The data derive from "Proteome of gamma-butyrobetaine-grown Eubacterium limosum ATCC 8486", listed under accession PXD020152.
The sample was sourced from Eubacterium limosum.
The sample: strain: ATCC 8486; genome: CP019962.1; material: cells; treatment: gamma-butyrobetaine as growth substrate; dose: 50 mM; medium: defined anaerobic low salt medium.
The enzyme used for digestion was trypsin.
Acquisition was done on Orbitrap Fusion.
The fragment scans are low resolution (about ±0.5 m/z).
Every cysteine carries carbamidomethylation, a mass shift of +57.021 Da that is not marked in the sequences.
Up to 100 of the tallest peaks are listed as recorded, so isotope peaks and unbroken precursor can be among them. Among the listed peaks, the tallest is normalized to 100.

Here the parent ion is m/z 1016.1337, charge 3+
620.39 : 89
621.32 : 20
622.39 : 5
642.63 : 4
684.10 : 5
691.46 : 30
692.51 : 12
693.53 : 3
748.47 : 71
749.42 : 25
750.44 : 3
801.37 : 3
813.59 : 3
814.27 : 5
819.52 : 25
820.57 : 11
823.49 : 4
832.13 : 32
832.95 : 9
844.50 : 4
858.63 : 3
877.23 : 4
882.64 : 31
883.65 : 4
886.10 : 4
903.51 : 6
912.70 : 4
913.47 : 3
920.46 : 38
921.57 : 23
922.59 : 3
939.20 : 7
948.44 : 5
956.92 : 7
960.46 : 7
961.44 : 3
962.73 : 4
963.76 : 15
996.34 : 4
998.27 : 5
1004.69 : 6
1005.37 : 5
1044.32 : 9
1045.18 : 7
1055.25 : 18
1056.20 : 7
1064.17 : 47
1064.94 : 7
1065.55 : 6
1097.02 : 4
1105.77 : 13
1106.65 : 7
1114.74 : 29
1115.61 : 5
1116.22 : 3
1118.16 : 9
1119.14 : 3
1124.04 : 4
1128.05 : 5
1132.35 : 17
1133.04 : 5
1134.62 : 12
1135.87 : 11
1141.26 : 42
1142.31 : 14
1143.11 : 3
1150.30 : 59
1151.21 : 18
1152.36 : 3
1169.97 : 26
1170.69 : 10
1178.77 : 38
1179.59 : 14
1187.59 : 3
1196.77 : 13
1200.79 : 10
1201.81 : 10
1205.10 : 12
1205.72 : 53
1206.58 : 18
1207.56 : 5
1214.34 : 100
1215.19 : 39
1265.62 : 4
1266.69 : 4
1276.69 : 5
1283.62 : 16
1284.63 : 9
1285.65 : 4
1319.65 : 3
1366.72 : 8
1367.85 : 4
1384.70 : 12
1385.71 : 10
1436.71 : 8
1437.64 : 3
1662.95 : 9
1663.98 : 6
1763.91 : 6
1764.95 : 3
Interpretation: EMAHDDNM[+15.9949]PILTPTSTAADVTAGAPNSFR
Reliability: 50%
Other possibilities: EM[+15.9949]AHDDNMPILTPTSTAADVTAGAPNSFR (45%)
Same sequence; the site is what is uncertain.
From protein: ABC transporter substrate-binding protein (B2M23_08740, A0AAC9W369)
Fragment assignments for the first candidate: 620.39 (y5); 691.46 (y6); 748.47 (y7); 819.52 (y8); 920.46 (y9); 1134.62 (y11); 1205.72 (y12); 1276.69 (y13); 1662.95 (y17); 832.13 (y17²⁺); 1763.91 (y18); 882.64 (y18²⁺); 939.20 (y19²⁺); 1044.32 (y21²⁺); 960.46 (b8); 1283.62 (b11); 1384.70 (b12); 886.10 (b16²⁺); 1064.17 (b20²⁺); 1114.74 (b21²⁺); 1150.30 (b22²⁺); 1178.77 (b23²⁺); 1214.34 (b24²⁺); 1319.65 (b26²⁺); 1436.71 (b28²⁺); 903.51 (y9-NH3); 1265.62 (b11-H2O); 1366.72 (b12-H2O); 1055.25 (b20-H2O²⁺); 1105.77 (b21-H2O²⁺); 1141.26 (b22-H2O²⁺); 1205.10 (b24-H2O²⁺); 621.32 (y5+i); 692.51 (y6+i); 749.42 (y7+i); 820.57 (y8+i); 961.44 (b8+i); 1206.58 (y12+i); 1284.63 (b11+i); 1367.85 (b12-H2O+i); 1385.71 (b12+i); 1663.98 (y17+i); 1764.95 (y18+i)